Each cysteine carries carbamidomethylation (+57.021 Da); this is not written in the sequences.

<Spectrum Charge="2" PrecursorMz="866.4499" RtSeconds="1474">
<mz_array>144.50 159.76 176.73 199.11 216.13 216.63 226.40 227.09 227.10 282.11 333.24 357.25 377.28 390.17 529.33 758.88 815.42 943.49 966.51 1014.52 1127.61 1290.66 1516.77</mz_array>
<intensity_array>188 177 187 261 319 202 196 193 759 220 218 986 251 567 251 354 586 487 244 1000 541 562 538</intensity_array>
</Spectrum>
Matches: {"SKPEYLAQGDNATPIK": "99%"}
PTMs: none | Calculated mass: 1730.8839 Da | Source protein: Uncharacterized protein (Fjoh_0601, A5FMD1) | Position in protein: 752-767 | Protein's organism: Flavobacterium johnsoniae | Stretches of unproven order: S1-K2, P3-E4, G9-N11, A12-T13, P14-K16
Ion assignments: 199.11 b2-NH3+; 216.13 b2+; 227.10 int. PE; 357.25 y3+; 390.17 int. PEY; 529.33 y5+; 758.88 y14++; 815.42 y8+; 943.49 y9+; 1014.52 y10+; 1127.61 y11+; 1290.66 y12+; 1516.77 y14+

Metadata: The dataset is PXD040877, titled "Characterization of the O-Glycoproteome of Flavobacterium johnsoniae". Sample: Flavobacterium johnsoniae UW101. Sample conditions: strain: UW101; extract: SDS-PAGE gel bands, trypsin digest. Enzyme: trypsin. Mass spectrometer used: Orbitrap Fusion Lumos.